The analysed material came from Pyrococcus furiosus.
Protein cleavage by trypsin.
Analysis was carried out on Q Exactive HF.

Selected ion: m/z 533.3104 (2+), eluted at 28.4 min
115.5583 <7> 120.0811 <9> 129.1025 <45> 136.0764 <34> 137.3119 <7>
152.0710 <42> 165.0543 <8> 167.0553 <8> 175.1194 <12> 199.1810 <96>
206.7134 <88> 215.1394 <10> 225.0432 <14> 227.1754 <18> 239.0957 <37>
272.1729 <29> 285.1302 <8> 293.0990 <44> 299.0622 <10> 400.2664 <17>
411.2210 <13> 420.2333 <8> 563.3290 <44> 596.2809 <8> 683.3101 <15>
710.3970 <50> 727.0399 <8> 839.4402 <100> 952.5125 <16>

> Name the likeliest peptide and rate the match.
IIEFYKPR (very strong)

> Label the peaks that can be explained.
175.1194 (y1), 272.1729 (y2), 400.2664 (y3), 563.3290 (y4), 710.3970 (y5), 839.4402 (y6), 227.1754 (b2), 411.2210 (y6-H2O 2+), 199.1810 (a2), 120.0811 (imm(F)), 136.0764 (imm(Y))

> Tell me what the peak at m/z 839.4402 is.
That's y6 at m/z 839.4402, in other words the last 6 residues (EFYKPR), charge 1+.

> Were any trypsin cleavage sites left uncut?
No site was missed.

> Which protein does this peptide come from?
Aspartate aminotransferase (PF0121, Q8U4G7), residues 312 to 319.